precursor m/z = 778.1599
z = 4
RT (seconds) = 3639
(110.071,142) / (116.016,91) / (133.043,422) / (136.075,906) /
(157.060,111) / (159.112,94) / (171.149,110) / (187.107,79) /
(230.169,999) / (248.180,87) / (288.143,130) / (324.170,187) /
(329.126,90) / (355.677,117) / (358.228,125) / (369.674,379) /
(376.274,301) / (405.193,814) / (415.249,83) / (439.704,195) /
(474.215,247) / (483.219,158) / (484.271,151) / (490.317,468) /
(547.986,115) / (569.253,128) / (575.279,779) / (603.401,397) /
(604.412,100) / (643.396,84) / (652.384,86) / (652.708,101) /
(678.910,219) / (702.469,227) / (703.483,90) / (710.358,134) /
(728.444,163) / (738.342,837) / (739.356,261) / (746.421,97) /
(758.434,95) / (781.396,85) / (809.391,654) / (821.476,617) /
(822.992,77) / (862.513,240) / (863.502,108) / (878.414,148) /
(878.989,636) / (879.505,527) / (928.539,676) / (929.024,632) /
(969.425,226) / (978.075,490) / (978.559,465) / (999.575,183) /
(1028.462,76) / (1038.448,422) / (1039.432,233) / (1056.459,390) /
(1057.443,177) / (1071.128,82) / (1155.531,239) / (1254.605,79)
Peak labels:
intact tag	230.169
immonium Y	136.075
b4	738.342
b3	575.279
y11++	878.989
y10++	821.476
y2	490.317
immonium C(cam)	133.043
y3	603.401
y1	376.274
y4	702.469
y7++	678.910
y8++	728.444
immonium H	110.071
b1	358.228
y10+++	547.986
SV-CO internal	159.112
GEVK[+229.1629] internal	643.396
b2	415.249
SV internal	187.107
Likeliest peptide: [+229.1629]-QGC[+57.0215]YAC[+57.0215]SVVVDGEVK[+229.1629]HC[+57.0215]VINK[+229.1629] (0.99)
Modifications: a TMT 6/10/11-plex tag on the N-terminus, carbamidomethylation on C3, carbamidomethylation on C6, a TMT 6/10/11-plex tag on K15, carbamidomethylation on C17 and a TMT 6/10/11-plex tag on K21 | Chemical formula: C125[13C]12H224N33[15N]3O39S3 | Theoretical neutral mass: 3108.6127 Da | Explained intensity: 43% | Bond coverage: 12 of 20 | From protein: Phosphatidylinositol 3-kinase regulatory subunit alpha (Pik3r1, P26450) | Protein positions: 654-674 | Taxon: Mus musculus | Precursor neutral mass: 3108.610 Da | Stretches of unproven order: A5-V10, G12-E13, K15-C17

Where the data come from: Sampled organism(s): Mus musculus. Sample conditions: material: CD4+ T cell blasts; extract: streptavidin affinity purification; mixed: p110δ-AviTag vs control pull-down, unstimulated vs TCR-stimulated. Cleaved with trypsin. These are HCD spectra acquired on Q Exactive Plus.